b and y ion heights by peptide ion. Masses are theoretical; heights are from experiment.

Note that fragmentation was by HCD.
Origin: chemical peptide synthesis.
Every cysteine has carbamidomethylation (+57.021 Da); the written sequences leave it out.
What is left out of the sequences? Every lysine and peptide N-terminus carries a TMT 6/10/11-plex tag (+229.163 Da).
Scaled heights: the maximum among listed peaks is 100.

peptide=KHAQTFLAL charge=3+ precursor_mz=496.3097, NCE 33
[132.102,24] y1
[203.139,21] y2
[362.747,3] b2++
[398.266,6] b3++
[462.295,16] b4++
[512.819,54] b5++
[564.339,6] y5
[586.353,100] b6++
[642.895,54] b7++
[678.414,19] b8++

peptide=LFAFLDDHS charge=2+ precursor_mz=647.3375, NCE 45
[243.109,34] y2
[343.254,100] b1
[358.136,8] y3
[473.163,3] y4
[490.323,82] b2
[561.360,94] b3
[586.247,2] y5
[708.428,34] b4
[821.512,3] b5
[936.539,5] b6
[1051.566,3] b7

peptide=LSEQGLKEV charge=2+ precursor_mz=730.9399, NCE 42
[343.254,100] b1
[430.286,53] b2
[559.329,71] b3
[604.387,57] y3
[607.879,26] b7++
[672.400,20] b8++
[687.387,46] b4
[717.471,17] y4
[744.409,65] b5
[774.492,43] y5
[857.493,36] b6
[902.551,21] y6
[1031.593,11] y7
[1118.625,28] y8

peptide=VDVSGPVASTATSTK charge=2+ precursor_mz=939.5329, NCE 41
[329.239,16] b1
[376.276,21] y1
[444.266,100] b2
[477.323,12] y2
[543.334,22] b3
[564.355,18] y3
[630.366,22] b4
[665.403,16] y4
[687.387,22] b5
[736.440,10] y5
[784.440,6] b6
[837.488,10] y6
[883.509,13] b7
[924.520,13] y7
[954.546,10] b8
[995.557,11] y8
[1041.578,4] b9
[1142.625,3] b10
[1191.678,6] y10
[1213.663,3] b11
[1248.700,8] y11
[1314.710,1] b12
[1335.732,7] y12
[1434.800,3] y13
[1549.827,2] y14

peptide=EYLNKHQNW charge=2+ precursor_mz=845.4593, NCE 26
[359.213,22] b1
[522.276,9] b2
[553.834,8] b5++
[584.258,16] y4
[622.364,50] b6++
[635.360,9] b3
[666.357,13] y8++
[686.393,100] b7++
[743.414,91] b8++
[749.403,16] b4
[941.515,12] y5
[1055.558,17] y6
[1106.661,28] b5
[1168.642,22] y7
[1243.720,9] b6
[1331.706,28] y8

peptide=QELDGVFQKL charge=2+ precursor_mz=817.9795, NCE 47
[358.229,100] b1
[487.271,80] b2
[489.360,26] y2
[600.355,16] b3
[617.418,11] y3
[715.382,57] b4
[764.487,11] y4
[772.404,43] b5
[871.472,15] b6
[920.577,6] y6
[1018.541,5] b7
[1035.604,4] y7
[1146.599,2] b8

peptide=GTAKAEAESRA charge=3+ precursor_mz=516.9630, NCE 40
[287.192,6] b1
[333.188,96] y3
[388.239,9] b2
[408.771,25] b4++
[444.289,13] b5++
[459.276,9] b3
[462.231,10] y4
[508.811,75] b6++
[533.268,24] y5
[544.329,45] b7++
[545.806,5] y8++
[581.325,12] y9++
[608.851,100] b8++
[631.849,9] y10++
[652.367,27] b9++
[733.348,8] y7

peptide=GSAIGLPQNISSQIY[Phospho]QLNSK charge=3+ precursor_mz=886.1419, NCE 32
[376.276,15] y1
[445.261,4] b3
[463.308,18] y2
[558.345,12] b4
[577.351,41] y3
[587.807,1] y7++
[615.366,23] b5
[690.435,18] y4
[728.450,100] b6
[818.493,16] y5
[953.562,10] b8
[964.988,3] y14++
[1061.523,28] y6
[1067.605,12] b9
[1174.607,10] y7
[1180.689,11] b10
[1267.721,6] b11
[1354.753,2] b12
[1389.698,3] y9
[1476.730,12] y10
[1482.811,3] b13

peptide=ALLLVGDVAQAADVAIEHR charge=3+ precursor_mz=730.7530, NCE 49
[175.119,26] y1
[301.207,34] b1
[312.178,25] y2
[414.291,64] b2
[441.220,5] y3
[527.375,100] b3
[554.305,4] y4
[625.342,8] y5
[640.460,87] b4
[724.410,14] y6
[739.528,14] b5
[796.549,5] b6
[839.437,4] y7
[910.474,5] y8
[911.576,42] b7
[981.511,5] y9
[1010.645,2] b8
[1081.682,1] b9
[1109.570,1] y10
[1180.607,1] y11

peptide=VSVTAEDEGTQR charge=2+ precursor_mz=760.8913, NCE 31
[175.119,36] y1
[303.178,6] y2
[329.239,75] b1
[404.225,2] y3
[416.271,32] b2
[461.247,48] y4
[515.339,27] b3
[590.289,100] y5
[616.387,17] b4
[687.424,11] b5
[705.316,15] y6
[816.466,13] b6
[834.359,3] y7
[905.396,6] y8
[931.493,39] b7
[1006.444,10] y9
[1060.536,10] b8
[1105.512,4] y10
[1117.557,3] b9
[1192.544,18] y11
[1218.605,2] b10
[1346.664,2] b11

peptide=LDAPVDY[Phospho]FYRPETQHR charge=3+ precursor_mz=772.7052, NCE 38
[175.119,100] y1
[312.178,8] y2
[343.254,26] b1
[384.193,8] y6++
[440.236,6] y3
[458.281,91] b2
[462.244,11] y7++
[529.318,48] b3
[541.284,23] y4
[543.776,8] y8++
[617.310,5] y9++
[626.371,5] b4
[670.327,3] y5
[725.440,14] b5
[738.825,63] y10++
[767.379,96] y6
[775.368,18] b10++
[796.338,4] y11++
[840.466,54] b6
[845.872,5] y12++
[888.416,8] b12++
[894.399,16] y13++
[929.917,41] y14++
[938.940,4] b13++
[987.431,10] y15++
[1002.969,6] b14++
[1071.498,16] b15++
[1083.496,12] b7
[1230.565,4] b8